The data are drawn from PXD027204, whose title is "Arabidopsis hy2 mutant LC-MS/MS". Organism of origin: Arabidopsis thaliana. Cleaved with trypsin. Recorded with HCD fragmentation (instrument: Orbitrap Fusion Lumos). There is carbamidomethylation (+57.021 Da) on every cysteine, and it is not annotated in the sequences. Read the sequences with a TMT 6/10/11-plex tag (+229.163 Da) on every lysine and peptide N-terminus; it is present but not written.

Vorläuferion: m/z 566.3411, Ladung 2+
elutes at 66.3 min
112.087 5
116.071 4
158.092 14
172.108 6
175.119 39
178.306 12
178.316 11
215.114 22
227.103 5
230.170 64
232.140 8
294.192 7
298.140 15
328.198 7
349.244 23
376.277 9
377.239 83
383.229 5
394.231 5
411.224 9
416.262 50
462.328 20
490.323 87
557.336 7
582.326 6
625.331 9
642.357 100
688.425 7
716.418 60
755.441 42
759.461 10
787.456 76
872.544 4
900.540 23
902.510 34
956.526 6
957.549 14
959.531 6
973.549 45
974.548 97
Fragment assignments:
- imm(R-17), 112.087
- y1-17, 158.092
- y1, 175.119
- y2-17, 215.114
- PE internal, 227.103
- tag ion, 230.170
- y2, 232.140
- PEA internal, 298.140
- y3-17, 328.198
- a1, 349.244
- b1, 377.239
- IPEA internal, 411.224
- y4, 416.262
- a2, 462.328
- b2, 490.323
- prec-18(2+), 557.336
- y6-17, 625.331
- y6, 642.357
- a4, 688.425
- b4, 716.418
- y7, 755.441
- a5, 759.461
- b5, 787.456
- a6, 872.544
- b6, 900.540
Sequence: FIPEAIGR, probability 99%
Modified residues: only the fixed ones | Molecular formula: C50[13C]4H87N12[15N]O13 | Bond coverage: 6 of 7 | Stretches of unproven order: P3-E4